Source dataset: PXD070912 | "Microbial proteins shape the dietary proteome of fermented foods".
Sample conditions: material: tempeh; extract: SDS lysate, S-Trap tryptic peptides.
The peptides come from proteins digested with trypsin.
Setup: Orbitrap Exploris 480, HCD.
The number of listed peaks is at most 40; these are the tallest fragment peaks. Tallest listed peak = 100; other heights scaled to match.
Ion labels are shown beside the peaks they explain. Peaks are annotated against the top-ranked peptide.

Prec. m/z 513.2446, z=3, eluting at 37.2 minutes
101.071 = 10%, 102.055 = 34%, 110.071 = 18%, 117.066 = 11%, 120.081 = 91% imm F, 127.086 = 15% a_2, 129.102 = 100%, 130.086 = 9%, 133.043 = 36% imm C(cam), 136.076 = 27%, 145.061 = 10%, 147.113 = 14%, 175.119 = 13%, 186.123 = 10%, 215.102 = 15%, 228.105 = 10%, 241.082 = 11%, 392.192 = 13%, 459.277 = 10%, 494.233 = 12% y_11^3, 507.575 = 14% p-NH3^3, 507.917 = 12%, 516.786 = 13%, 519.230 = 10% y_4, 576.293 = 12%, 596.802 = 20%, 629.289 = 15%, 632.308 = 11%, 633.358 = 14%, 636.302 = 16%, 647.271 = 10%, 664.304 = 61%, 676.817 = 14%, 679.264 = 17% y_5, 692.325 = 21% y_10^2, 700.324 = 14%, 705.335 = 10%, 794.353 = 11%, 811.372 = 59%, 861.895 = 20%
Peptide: GPLRKC(+57.02)FC(+57.02)SRPC(+57.02), 90%
Elemental formula: C63H104N22O17S3; Matched intensity: 26%; Precursor neutral mass: 1536.712 Da